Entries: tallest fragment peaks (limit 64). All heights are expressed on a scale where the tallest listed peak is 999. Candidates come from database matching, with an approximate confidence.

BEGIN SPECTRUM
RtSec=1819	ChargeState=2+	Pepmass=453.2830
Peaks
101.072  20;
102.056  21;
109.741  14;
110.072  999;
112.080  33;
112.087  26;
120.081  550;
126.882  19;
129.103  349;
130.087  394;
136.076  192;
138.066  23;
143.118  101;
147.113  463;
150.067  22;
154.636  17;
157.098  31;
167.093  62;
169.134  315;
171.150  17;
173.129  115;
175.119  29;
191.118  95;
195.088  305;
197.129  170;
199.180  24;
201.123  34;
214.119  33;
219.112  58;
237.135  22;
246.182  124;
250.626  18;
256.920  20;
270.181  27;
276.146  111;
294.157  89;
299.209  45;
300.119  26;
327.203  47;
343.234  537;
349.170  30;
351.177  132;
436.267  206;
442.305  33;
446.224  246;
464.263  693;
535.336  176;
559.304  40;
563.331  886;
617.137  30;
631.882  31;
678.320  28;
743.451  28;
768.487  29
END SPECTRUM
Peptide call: HGVGIVPVK (0.99)
Source protein: C4-type zinc ribbon domain-containing protein (TPE_1782, S6A4A2); Order not shown by the fragments: H1-G2
Fragment ions:
110.072,Imm-H
129.103,y1-H2O
130.087,y1-NH3
147.113,y1
157.098,int. GV
167.093,a2
169.134,int. VP-CO
195.088,b2
197.129,int. VP
214.119,int. GVG
246.182,y2
270.181,int. VGI
276.146,b3-H2O
294.157,b3
327.203,int. GVGI
343.234,y3
351.177,b4
436.267,a5
442.305,y4
464.263,b5
535.336,a6
563.331,b6

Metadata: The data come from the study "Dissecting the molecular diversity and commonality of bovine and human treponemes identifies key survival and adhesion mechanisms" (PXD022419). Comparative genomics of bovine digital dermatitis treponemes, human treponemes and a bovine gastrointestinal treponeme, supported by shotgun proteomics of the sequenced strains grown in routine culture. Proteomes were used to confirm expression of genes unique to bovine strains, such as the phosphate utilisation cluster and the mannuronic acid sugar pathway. Recorded for this sample: organism: Treponema pedis; material: cell pellet. Digestion protease: trypsin. Instrument for these spectra: Q Exactive.